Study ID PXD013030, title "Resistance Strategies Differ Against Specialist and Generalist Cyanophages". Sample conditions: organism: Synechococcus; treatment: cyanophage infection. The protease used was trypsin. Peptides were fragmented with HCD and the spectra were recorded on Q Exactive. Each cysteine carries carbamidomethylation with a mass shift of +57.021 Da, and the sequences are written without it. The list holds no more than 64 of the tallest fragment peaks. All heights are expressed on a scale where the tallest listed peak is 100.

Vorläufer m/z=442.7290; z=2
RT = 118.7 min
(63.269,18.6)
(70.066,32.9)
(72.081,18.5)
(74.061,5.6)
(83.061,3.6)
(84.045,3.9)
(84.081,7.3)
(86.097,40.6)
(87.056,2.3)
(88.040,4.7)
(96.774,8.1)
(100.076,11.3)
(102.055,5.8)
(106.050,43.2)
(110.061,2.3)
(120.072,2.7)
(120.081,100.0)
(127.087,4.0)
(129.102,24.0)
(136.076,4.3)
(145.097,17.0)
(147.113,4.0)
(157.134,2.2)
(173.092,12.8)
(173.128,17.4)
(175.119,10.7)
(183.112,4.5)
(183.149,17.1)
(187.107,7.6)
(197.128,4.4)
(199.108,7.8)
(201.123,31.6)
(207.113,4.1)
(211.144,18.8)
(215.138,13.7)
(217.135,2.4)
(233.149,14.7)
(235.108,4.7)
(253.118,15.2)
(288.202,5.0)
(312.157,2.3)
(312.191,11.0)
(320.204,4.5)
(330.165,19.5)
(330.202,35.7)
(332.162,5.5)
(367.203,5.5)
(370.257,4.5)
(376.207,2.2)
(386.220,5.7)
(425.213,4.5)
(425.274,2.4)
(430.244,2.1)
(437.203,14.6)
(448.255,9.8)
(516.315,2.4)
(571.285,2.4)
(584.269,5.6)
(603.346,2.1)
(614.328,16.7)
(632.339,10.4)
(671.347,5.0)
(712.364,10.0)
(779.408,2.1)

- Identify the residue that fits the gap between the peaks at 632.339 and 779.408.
  Between the peaks lies a gap of 147.069, matching phenylalanine (F), for which the residue mass is 147.068.

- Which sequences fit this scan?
  ATKFPSFS
How sure: almost certain
Next best: n/a

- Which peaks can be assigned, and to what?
  y(1) at 106.050, y(2) at 253.118, y(4) at 437.203, y(5) at 584.269, y(6) at 712.364, b(2) at 173.092, b(4) at 448.255, b(6) at 632.339, b(7) at 779.408, y(1)-H2O at 88.040, y(2)-H2O at 235.108, b(4)-H2O at 430.244, b(6)-H2O at 614.328, a(2) at 145.097, internal FPS at 332.162, P immonium at 70.066, T immonium at 74.061, K-NH3 immonium at 84.081, F immonium at 120.081

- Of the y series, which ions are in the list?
  y1, y2, y4, y5 and y6.

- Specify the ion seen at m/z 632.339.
  m/z 632.339 is due to b(6), that is, the first 6 residues (ATKFPS), charge 1+.